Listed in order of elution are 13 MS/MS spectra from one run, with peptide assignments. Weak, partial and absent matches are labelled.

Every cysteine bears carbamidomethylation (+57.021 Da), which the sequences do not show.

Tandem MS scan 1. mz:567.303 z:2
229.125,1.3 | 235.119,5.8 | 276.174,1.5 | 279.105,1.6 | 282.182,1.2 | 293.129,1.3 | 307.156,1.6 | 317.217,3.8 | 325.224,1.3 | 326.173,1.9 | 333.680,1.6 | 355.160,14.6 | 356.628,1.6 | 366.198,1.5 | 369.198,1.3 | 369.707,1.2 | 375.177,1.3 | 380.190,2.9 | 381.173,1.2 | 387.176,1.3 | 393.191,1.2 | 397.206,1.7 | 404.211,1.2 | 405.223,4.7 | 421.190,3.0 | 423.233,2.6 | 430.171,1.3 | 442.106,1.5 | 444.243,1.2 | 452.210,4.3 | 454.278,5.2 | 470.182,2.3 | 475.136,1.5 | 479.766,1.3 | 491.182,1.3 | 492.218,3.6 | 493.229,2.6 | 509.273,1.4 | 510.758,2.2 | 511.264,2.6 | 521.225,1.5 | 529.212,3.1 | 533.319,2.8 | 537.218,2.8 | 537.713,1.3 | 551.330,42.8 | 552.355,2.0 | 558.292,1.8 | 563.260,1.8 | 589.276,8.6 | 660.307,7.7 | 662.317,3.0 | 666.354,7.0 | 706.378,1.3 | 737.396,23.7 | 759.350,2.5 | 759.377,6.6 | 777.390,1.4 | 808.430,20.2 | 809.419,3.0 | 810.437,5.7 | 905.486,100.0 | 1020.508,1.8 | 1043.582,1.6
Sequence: LDPAADPHAVK
Estimated probability: 0.99
PTMs: none | Elemental formula: C50H80N14O16 | Species: Caulobacter vibrioides | Observed mass: 1132.591 Da
Matched peaks: y9 at 905.486 | y5 at 551.330 | y7 at 737.396 | y8 at 808.430 | internal DPAA at 355.160 | internal PAADPH at 589.276 | y6 at 666.354 | internal PH at 235.119 | y4 at 454.278 | internal PHAV at 405.223 | internal PAADP at 452.210 | y3 at 317.217 | b7-18 at 662.317 | y10^2 iso1 at 511.264 | y10^2 at 510.758 | b3 at 326.173 | precursor-18^2 at 558.292 | y10 at 1020.508 | b4 at 397.206 | y6^2 at 333.680 | y5^2 at 276.174 | y7^2 at 369.198 | y9-18^2 at 444.243

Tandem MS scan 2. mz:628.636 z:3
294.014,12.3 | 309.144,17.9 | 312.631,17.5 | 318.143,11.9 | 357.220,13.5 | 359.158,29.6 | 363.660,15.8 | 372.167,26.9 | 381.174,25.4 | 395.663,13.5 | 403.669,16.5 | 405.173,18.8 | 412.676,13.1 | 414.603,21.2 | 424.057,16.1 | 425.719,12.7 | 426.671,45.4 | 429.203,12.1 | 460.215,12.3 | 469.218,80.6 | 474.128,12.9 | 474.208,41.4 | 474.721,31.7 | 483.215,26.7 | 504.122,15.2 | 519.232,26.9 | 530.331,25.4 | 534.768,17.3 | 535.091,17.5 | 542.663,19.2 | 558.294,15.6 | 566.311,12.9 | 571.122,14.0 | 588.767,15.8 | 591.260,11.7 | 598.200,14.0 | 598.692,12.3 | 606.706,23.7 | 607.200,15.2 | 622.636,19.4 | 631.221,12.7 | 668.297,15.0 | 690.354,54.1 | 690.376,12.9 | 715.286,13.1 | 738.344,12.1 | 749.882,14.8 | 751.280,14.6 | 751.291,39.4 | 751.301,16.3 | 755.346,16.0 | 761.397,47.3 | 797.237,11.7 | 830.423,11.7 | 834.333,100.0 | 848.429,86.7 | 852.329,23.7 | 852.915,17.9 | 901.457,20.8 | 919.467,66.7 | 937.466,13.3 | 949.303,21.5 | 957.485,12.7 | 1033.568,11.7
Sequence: HTHGTGCTLASACAAGLAK
Estimated probability: 0.90
PTMs: only the fixed ones | Elemental formula: C76H126N26O26S2 | Species: Caulobacter vibrioides | Observed mass: 1882.886 Da
Matched peaks: b8-18 at 834.333 | y9 at 848.429 | y10 at 919.467 | y7 at 690.354 | y8 at 761.397 | b8^2 at 426.671 | b9-18^2 at 474.208 | b7 at 751.291 | b9^2 at 483.215 | y6 at 530.331 | b8 at 852.329 | y10-18 at 901.457 | precursor-18^3 at 622.636 | b12-18^2 at 588.767 | y12-18^2 at 558.294 | b6 at 591.260 | y9-18 at 830.423

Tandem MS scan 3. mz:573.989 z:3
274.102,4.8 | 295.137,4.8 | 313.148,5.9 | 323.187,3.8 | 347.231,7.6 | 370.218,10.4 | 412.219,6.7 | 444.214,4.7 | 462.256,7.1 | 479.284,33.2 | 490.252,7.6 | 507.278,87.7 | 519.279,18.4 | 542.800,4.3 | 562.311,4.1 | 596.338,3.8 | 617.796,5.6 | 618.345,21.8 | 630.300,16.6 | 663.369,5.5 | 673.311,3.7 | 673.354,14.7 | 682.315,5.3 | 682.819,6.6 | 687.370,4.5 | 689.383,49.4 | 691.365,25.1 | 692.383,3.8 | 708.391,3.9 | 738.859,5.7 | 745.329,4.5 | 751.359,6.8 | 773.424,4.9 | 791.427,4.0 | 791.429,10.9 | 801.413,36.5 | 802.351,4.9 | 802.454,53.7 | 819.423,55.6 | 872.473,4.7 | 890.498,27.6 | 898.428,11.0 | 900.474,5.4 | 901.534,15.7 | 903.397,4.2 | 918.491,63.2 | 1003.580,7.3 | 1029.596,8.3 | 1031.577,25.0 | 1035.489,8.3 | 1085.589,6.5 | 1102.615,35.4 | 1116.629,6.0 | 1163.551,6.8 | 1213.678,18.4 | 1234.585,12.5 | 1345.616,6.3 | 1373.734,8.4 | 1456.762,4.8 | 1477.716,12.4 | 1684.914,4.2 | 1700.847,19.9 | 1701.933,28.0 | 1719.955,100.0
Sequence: RVNHPSQVLAVGDTVK
Estimated probability: 0.99
PTMs: none | Elemental formula: C74H126N24O23 | Species: Caulobacter vibrioides | Observed mass: 1718.945 Da
Matched peaks: precursor at 1719.955 | b4 at 507.278 | b8 at 918.491 | b7 at 819.423 | y7 at 689.383 | b7-18 at 801.413 | b10 at 1102.615 | a4 at 479.284 | a8 at 890.498 | b6 at 691.365 | b9 at 1031.577 | y6 at 618.345 | y5 at 519.279 | y12 at 1213.678 | y9 at 901.534 | b6-18 at 673.354 | a7 at 791.429 | b3 at 370.218 | b13 at 1373.734 | y10 at 1029.596 | y3 at 347.231 | b4-17 at 490.252 | a9 at 1003.580 | y4 at 462.256 | internal PSQV at 412.219 | b10-17 at 1085.589 | y11 at 1116.629 | a6 at 663.369 | b8-18 at 900.474 | y15-18^2 at 773.424 | b14-18 at 1456.762 | internal GDT at 274.102 | b13^2 at 687.370 | b10-18^2 at 542.800 | internal PSQVLA at 596.338
Looks chimeric with: DETGDPWDGR, charge 2, m/z 574.23; its peaks: y5 at 630.300 | y6 at 745.329 | y7 at 802.351 | y8 at 903.397

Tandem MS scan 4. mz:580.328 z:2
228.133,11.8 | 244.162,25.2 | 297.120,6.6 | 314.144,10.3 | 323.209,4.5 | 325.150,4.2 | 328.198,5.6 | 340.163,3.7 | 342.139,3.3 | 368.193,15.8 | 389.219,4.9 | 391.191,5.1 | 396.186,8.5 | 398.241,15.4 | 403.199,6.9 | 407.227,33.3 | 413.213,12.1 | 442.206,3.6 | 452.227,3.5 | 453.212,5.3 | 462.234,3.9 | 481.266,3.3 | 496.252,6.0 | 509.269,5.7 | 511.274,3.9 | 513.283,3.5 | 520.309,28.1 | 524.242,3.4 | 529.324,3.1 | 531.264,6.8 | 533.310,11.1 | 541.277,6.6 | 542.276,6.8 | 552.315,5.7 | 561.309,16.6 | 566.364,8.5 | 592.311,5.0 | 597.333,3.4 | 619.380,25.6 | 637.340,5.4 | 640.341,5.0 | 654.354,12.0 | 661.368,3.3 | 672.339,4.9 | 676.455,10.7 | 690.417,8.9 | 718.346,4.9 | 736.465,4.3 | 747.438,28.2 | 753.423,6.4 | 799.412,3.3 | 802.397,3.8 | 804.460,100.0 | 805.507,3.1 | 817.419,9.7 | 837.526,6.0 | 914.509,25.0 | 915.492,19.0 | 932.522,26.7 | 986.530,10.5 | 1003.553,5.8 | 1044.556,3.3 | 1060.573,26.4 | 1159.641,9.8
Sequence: VGAQGGAVLYPK
Estimated probability: 0.99
PTMs: none | Elemental formula: C53H86N14O15 | Species: Caulobacter vibrioides | Observed mass: 1158.641 Da
Matched peaks: y8 at 804.460 | y3 at 407.227 | y7 at 747.438 | y4 at 520.309 | y9 at 932.522 | y11 at 1060.573 | y5 at 619.380 | y2 at 244.162 | y9-17 at 915.492 | b5 at 413.213 | b3 at 228.133 | y10-17 at 986.530 | internal GAQG at 314.144 | precursor at 1159.641 | y6 at 690.417 | b5-17 at 396.186 | b7 at 541.277 | b9 at 753.423 | y10 at 1003.553 | b6-17 at 453.212 | b8 at 640.341 | y3-18 at 389.219 | b6-18 at 452.227 | b7-17 at 524.242

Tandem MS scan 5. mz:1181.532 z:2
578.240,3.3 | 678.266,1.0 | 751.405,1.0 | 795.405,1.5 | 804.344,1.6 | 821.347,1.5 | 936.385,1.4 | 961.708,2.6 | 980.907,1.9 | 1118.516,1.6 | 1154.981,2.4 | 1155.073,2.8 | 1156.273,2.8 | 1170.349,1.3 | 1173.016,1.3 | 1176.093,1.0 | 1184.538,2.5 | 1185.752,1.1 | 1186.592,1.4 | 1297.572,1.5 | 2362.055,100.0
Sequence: ETKEESFVDYVVDKDECNR
Estimated probability: 0.60
Could also be: something unlisted, probability 0.40
Observed mass: 2361.049 Da
Matched peaks: precursor at 2362.055 | y4 at 578.240 | y6-17 at 804.344 | y6 at 821.347 | y10 at 1297.572 | y7 at 936.385 | precursor-17^2 at 1173.016

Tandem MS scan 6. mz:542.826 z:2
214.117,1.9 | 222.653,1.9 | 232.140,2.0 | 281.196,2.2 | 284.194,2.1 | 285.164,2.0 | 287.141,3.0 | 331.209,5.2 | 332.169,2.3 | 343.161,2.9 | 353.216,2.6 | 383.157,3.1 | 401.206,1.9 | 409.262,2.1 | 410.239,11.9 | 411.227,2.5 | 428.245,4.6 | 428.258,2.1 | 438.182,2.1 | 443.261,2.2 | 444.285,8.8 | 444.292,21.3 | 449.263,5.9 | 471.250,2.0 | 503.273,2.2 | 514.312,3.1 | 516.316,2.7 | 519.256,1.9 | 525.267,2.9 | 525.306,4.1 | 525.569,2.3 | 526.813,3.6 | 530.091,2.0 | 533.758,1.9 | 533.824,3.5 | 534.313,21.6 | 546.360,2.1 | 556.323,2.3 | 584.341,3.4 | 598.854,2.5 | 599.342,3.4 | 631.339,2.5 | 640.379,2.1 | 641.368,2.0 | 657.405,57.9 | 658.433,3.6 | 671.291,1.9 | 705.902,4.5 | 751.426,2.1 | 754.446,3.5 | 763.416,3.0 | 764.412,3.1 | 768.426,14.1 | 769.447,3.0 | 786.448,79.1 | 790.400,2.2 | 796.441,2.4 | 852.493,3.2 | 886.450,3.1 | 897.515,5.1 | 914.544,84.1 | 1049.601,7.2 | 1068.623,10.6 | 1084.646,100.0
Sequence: VALSGPKGLSR
Estimated probability: 0.80
Could also be: something unlisted, probability 0.20
Observed mass: 1083.637 Da
Matched peaks: precursor at 1084.646 | y9 at 914.544 | y6 at 657.405 | precursor-17^2 at 534.313 | b5-18 at 410.239 | y9-17^2 at 449.263 | y9-17 at 897.515 | b5 at 428.245 | b6 at 525.306 | precursor-18^2 at 533.824 | b4-18 at 353.216 | b3 at 284.194 | y6-17 at 640.379

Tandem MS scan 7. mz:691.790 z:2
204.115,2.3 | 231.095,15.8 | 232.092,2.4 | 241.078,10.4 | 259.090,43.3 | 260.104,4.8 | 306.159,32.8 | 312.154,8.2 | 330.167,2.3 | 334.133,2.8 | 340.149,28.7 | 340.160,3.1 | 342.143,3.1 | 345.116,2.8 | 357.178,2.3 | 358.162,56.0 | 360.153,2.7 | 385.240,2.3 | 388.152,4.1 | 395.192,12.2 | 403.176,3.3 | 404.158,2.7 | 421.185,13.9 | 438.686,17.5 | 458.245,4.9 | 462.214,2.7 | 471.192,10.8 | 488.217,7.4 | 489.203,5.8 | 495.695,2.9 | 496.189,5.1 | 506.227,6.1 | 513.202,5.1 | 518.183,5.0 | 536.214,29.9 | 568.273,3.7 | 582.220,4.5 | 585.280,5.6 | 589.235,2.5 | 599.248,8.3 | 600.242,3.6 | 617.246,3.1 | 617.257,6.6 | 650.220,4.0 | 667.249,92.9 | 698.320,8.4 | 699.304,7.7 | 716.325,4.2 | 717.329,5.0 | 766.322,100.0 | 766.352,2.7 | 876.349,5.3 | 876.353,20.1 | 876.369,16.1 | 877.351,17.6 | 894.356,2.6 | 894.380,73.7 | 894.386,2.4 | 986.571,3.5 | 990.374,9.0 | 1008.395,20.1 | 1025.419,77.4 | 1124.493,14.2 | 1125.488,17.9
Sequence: EEVMQVMDDMR
Estimated probability: 0.99
PTMs: none | Elemental formula: C54H91N15O21S3 | Species: Caulobacter vibrioides | Observed mass: 1381.565 Da
Matched peaks: y6 at 766.322 | y5 at 667.249 | y8 at 1025.419 | y7 at 894.380 | b3 at 358.162 | b2 at 259.090 | y2 at 306.159 | y4 at 536.214 | b3-18 at 340.149 | y8-17 at 1008.395 | y9 iso1 at 1125.488 | y7-17 at 877.351 | y7-18^2 at 438.686 | y7-18 at 876.369 | a2 at 231.095 | y9 at 1124.493 | y3 at 421.185 | b4-18 at 471.192 | b2-18 at 241.078 | b6-18 at 698.320 | b5-18 at 599.248 | b6-17 at 699.304 | internal EVMQ at 488.217 | b5 at 617.257 | b4 at 489.203 | internal VMQV at 458.245 | internal MQ at 260.104 | b6 at 716.325 | y5-17 at 650.220 | b5-17 at 600.242 | y3-18 at 403.176 | y5^2 at 334.133 | y3-17 at 404.158 | a3 at 330.167

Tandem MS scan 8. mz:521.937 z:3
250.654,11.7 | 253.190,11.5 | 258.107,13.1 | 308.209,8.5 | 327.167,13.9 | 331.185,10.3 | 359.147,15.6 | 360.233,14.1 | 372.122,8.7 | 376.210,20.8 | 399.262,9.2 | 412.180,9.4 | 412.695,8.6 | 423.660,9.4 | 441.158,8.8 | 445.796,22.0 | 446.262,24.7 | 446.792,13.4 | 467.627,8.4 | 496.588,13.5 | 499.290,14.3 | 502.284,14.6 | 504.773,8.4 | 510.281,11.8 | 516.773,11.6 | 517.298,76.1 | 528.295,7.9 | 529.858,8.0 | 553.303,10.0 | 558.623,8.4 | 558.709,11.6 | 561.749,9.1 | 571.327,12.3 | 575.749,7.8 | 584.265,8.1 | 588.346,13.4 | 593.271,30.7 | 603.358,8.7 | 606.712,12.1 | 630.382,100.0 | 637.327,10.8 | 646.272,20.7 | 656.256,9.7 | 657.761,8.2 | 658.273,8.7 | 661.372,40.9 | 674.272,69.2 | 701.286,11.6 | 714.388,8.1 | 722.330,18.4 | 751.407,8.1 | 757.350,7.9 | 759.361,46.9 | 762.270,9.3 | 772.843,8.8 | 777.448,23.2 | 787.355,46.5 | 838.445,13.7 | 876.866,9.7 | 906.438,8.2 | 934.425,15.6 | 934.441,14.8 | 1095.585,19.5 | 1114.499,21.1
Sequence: EREDSGLFLAEGLK
Estimated probability: 0.90
PTMs: none | Elemental formula: C68H110N18O24 | Species: Caulobacter vibrioides | Observed mass: 1562.789 Da
Matched peaks: y6 at 630.382 | y5 at 517.298 | b6 at 674.272 | a7 at 759.361 | b7 at 787.355 | y4 at 446.262 | y7 at 777.448 | b8 at 934.425 | y5-18 at 499.290 | internal AEG at 258.107 | b6-18 at 656.256

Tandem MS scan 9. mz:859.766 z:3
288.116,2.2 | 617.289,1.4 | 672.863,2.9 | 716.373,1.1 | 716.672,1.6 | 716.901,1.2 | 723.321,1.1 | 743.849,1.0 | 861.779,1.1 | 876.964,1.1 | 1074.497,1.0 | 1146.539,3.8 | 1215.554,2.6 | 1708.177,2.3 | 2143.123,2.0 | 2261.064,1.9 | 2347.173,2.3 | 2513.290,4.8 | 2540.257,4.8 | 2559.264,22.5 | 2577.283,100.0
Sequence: ETGM[Oxidation]PHGVIAHSPDGQFDLAALVAK
Estimated probability: 0.90
PTMs: oxidation on M4 | Elemental formula: C113H177N31O36S | Species: Caulobacter vibrioides | Observed mass: 2576.276 Da
Matched peaks: precursor at 2577.283 | b11 at 1146.539 | y13^2 at 672.863 | b12-18 at 1215.554 | y23 at 2347.173 | b3 at 288.116 | y21 at 2143.123 | b22 at 2261.064 | b12^2 at 617.289 | y14^2 at 716.373 | b14^2 at 723.321 | y17^2 at 876.964 | b21^2 at 1074.497

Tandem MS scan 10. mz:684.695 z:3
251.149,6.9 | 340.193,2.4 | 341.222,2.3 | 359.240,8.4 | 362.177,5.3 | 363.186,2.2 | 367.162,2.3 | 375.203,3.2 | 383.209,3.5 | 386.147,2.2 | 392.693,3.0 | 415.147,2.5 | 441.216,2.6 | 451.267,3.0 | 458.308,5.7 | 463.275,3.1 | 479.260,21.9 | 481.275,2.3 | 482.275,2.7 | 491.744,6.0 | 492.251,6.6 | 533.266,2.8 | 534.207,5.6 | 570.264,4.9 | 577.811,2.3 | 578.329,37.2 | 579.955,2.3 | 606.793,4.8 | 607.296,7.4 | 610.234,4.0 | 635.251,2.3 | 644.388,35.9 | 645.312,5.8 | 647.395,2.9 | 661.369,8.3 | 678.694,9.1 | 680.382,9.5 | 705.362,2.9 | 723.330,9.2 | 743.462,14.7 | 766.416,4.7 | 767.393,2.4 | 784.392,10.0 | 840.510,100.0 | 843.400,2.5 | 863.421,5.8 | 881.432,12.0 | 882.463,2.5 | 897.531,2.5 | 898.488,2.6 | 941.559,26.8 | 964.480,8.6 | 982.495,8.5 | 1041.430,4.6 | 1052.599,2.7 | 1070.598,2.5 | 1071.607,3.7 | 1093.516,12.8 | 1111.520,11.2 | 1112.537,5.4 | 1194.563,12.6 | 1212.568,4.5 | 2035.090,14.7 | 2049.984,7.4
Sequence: HLEVVTSDTETPVWVALR
Estimated probability: 0.99
PTMs: none | Elemental formula: C92H146N24O29 | Species: Caulobacter vibrioides | Observed mass: 2051.063 Da
Matched peaks: y7 at 840.510 | b5 at 578.329 | y5 at 644.388 | y8 at 941.559 | b4 at 479.260 | y6 at 743.462 | b10-18 at 1093.516 | b11-18 at 1194.563 | b8 at 881.432 | b10 at 1111.520 | precursor-18^3 at 678.694 | b9-18 at 964.480 | b9 at 982.495 | y3 at 359.240 | b6-18 at 661.369 | b2 at 251.149 | b9^2 at 491.744 | b8-18 at 863.421 | y4 at 458.308 | b3-18 at 362.177 | b11^2 at 606.793 | b7 at 766.416 | b11 at 1212.568 | internal PVW at 383.209 | a4 at 451.267 | internal PVWV at 482.275 | y9-18 at 1052.599 | b8^2 at 441.216 | y9 at 1070.598 | b6^2 at 340.193 | y10-17^2 at 577.811

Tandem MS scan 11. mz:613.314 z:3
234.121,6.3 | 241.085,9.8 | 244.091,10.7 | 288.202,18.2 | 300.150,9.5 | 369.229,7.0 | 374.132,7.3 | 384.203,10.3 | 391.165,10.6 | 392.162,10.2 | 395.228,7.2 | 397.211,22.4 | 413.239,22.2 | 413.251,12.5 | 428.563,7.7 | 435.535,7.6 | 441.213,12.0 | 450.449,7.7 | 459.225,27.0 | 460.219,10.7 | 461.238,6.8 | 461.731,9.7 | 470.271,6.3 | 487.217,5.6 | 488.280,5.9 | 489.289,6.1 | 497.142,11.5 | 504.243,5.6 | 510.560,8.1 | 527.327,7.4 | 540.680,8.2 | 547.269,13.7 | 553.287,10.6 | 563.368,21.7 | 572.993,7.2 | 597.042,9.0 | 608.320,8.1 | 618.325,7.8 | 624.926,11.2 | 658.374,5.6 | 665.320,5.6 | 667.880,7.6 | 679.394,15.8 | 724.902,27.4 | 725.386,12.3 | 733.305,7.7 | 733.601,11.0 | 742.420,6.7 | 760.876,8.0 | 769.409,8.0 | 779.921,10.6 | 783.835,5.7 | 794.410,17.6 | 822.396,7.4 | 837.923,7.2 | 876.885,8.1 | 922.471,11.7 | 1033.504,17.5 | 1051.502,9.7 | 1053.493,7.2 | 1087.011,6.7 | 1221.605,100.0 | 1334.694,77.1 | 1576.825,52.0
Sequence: FNELLGLEEDDFLRK
Estimated probability: 0.99
PTMs: none | Elemental formula: C83H128N20O27 | Species: Caulobacter vibrioides | Observed mass: 1836.920 Da
Matched peaks: y10 at 1221.605 | y11 at 1334.694 | y13 at 1576.825 | y6^2 at 397.211 | internal ELLG at 413.239 | y4 at 563.368 | y8-18 at 1033.504 | y7 at 922.471 | internal NE at 244.091 | b3 at 391.165 | y13-18^2 at 779.921 | y7^2 at 461.731 | y8 at 1051.502 | b3-17 at 374.132 | a2 at 234.121 | b4-17 at 487.217 | b4 at 504.243

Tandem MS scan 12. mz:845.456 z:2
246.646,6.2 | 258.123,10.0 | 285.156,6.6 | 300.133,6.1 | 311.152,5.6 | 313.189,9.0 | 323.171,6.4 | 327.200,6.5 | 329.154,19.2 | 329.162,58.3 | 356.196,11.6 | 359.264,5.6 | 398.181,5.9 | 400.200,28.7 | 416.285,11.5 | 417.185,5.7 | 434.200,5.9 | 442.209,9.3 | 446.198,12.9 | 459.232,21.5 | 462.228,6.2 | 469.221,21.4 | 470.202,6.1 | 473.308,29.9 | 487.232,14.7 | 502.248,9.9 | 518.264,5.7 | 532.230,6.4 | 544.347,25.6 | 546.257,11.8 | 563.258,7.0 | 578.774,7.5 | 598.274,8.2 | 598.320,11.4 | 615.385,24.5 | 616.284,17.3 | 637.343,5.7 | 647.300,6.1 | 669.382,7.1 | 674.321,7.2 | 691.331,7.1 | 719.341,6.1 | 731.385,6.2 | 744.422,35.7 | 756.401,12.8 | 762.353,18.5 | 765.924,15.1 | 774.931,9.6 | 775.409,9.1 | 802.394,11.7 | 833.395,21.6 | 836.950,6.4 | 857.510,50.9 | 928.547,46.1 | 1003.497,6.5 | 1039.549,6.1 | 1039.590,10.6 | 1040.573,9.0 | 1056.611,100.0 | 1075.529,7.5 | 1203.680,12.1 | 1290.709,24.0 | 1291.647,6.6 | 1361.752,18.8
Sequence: AAWASFQAIEAAGGVIK
Estimated probability: 0.99
PTMs: none | Elemental formula: C78H120N20O22 | Species: Caulobacter vibrioides | Observed mass: 1688.897 Da
Matched peaks: y11 at 1056.611 | b3 at 329.162 | y9 at 857.510 | y10 at 928.547 | y8 at 744.422 | y5 at 473.308 | b4 at 400.200 | y6 at 544.347 | y7 at 615.385 | y13 at 1290.709 | b8 at 833.395 | b5-18 at 469.221 | y14 at 1361.752 | b7 at 762.353 | b6-18 at 616.284 | b5 at 487.232 | y12 at 1203.680 | y4 at 416.285 | y11-17 at 1039.590 | internal AW at 258.123 | internal QAI at 313.189 | b10 at 1075.529 | internal AGGV at 285.156 | precursor-17^2 at 836.950 | y13-17^2 at 637.343 | b3-18 at 311.152 | y3 at 359.264

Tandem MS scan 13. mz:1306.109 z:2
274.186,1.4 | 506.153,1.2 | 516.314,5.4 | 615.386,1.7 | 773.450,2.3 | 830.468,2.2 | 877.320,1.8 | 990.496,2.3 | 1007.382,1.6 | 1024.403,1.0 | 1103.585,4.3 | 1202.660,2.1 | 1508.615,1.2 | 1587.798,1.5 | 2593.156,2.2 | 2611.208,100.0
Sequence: EECETDLFGEQAVLCGGTVELVR
Estimated probability: 0.90
PTMs: only the fixed ones | Elemental formula: C109H175N29O41S2 | Species: Caulobacter vibrioides | Observed mass: 2610.203 Da
Matched peaks: precursor at 2611.208 | y4 at 516.314 | y10 at 1103.585 | y7 at 773.450 | y9 at 990.496 | y8 at 830.468 | y11 at 1202.660 | b7 at 877.320 | y5 at 615.386 | y15 at 1587.798 | y2 at 274.186 | internal CETD at 506.153 | b13 at 1508.615 | b8 at 1024.403

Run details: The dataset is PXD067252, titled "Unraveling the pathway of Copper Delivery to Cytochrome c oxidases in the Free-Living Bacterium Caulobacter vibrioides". Species of origin: Caulobacter vibrioides NA1000. Experimental condition: strain: NA1000; material: whole cells. Cleavage enzyme: trypsin. Run on timsTOF Pro.